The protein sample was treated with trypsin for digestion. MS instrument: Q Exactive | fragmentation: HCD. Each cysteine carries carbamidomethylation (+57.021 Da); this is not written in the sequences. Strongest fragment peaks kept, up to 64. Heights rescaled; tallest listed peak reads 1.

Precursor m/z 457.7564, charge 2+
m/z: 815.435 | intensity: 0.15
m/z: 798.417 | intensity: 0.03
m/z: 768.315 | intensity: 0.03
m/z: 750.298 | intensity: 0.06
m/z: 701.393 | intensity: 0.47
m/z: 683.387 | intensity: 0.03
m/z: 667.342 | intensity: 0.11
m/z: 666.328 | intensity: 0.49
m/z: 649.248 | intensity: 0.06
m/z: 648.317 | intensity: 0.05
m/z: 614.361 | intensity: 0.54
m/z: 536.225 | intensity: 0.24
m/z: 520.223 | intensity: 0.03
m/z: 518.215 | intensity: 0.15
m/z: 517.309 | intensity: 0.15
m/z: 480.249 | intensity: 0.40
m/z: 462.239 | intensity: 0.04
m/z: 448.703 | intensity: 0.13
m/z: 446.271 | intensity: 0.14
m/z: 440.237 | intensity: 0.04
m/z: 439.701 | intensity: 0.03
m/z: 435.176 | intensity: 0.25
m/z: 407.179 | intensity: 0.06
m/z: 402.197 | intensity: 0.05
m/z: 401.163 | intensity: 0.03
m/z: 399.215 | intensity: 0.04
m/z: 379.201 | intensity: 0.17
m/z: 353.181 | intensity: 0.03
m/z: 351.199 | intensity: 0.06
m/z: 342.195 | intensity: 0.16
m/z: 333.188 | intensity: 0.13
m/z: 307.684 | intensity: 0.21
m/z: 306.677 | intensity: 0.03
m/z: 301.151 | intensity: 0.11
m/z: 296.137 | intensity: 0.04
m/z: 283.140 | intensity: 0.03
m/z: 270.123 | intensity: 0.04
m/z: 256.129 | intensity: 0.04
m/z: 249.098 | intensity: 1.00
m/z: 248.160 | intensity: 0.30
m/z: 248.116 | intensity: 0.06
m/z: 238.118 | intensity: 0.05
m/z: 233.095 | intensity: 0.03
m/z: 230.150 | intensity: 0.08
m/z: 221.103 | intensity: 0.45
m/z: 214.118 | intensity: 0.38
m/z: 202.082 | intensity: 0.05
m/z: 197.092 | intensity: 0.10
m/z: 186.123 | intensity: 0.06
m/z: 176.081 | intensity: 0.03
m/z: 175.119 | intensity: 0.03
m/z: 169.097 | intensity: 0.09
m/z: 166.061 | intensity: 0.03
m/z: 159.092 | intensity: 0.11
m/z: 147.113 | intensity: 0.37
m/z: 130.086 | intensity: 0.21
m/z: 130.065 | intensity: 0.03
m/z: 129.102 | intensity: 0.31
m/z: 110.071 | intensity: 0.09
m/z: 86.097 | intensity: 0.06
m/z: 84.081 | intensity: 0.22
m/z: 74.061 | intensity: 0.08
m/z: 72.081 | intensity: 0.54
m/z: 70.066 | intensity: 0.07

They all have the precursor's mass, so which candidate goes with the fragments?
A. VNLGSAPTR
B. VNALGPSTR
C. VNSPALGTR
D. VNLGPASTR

C fits best. The matched b and y ions number 5 for A, 5 for B, 11 for C and 5 for D.

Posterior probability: 99%
Explained peaks: imm P = 70.066; imm V = 72.081; imm T = 74.061; imm L/I = 86.097; y1 = 175.119; a2 = 186.123; b2-NH3 = 197.092; b2 = 214.118; SPA-H2O internal = 238.118; SPA internal = 256.129; b3-H2O = 283.140; b3 = 301.151; y6 2+ = 307.684; y3 = 333.188; y7-H2O 2+ = 342.195; y7 2+ = 351.199; y8-H2O 2+ = 399.215; y4 = 446.271; y5 = 517.309; y6 = 614.361; y7-H2O = 683.387; y7 = 701.393; y8-NH3 = 798.417; y8 = 815.435